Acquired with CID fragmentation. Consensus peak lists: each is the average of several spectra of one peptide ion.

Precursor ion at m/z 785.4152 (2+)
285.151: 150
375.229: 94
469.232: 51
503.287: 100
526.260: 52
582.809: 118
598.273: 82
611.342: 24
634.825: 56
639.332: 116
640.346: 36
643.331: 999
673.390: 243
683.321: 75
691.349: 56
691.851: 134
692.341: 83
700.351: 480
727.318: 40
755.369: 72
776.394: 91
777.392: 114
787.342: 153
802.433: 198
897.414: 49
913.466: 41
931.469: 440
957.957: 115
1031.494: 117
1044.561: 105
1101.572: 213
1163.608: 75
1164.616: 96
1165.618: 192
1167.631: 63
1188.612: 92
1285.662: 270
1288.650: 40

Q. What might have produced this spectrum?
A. AVNPSGIEEGLQSLR
Confidence: 0.99

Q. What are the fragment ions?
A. y12^2 = 643.331, y13^2 = 700.351, y8 = 931.469, y12 = 1285.662, y6 = 673.390, y10 = 1101.572, y7 = 802.433, b3 = 285.151, y13-17^2 = 691.851, b7 = 639.332, y9 = 1044.561, y4 = 503.287, y3 = 375.229, y11 = 1188.612, precursor-18^2 = 776.394, y13-17^2 isotope = 692.341, y12-17^2 = 634.825, y13-18^2 = 691.349, b6 = 526.260, b5 = 469.232, b9 = 897.414, y8-18 = 913.466, b7 isotope = 640.346, a7 = 611.342